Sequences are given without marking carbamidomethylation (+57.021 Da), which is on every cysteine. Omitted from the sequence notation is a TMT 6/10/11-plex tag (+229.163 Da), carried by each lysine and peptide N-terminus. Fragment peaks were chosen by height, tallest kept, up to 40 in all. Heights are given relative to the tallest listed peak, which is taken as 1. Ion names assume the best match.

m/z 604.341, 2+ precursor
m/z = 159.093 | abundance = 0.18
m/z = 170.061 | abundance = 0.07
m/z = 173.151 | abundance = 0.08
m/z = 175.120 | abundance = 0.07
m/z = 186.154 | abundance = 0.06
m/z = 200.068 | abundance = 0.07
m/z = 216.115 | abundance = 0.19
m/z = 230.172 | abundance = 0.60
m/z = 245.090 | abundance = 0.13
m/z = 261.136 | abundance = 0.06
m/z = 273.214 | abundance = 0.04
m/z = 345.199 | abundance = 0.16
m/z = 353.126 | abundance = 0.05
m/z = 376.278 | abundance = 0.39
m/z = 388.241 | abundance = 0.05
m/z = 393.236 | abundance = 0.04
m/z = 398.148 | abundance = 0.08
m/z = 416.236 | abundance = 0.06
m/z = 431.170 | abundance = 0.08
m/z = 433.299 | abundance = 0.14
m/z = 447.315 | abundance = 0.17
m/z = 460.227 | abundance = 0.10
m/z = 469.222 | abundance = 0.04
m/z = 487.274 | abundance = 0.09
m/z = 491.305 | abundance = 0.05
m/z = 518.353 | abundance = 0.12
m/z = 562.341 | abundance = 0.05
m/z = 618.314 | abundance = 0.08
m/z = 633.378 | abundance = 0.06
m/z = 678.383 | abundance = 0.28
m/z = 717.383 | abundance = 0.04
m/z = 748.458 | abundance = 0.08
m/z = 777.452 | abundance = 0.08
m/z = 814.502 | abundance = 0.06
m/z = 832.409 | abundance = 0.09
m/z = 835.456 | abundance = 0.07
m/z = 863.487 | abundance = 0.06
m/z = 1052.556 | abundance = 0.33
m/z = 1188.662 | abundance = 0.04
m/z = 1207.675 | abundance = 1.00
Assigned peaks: prec+ 1207.68, whole tag 230.17, y_1+ 376.28, b_1+ 345.20, b_3+ 487.27, b_6+ 832.41, b_4+ 618.31, b_2+ 416.24, y_6+ 863.49, y_2+ 491.31, a_2+ 388.24, b_5+ 717.38
Likeliest peptide: DAAMVDK [almost certain]
Formula: C46[13C]8H92N10[15N]2O16S
Cleavages seen: 6 of 6
Observed mass: 1206.667 Da

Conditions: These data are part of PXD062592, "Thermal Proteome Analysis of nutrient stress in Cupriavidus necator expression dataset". The sample under study is from Cupriavidus necator H16. Digestion of the proteins employed trypsin. The experiment used Q Exactive as its mass spectrometer. Charge deconvolution was applied to those fragments whose charge was readable.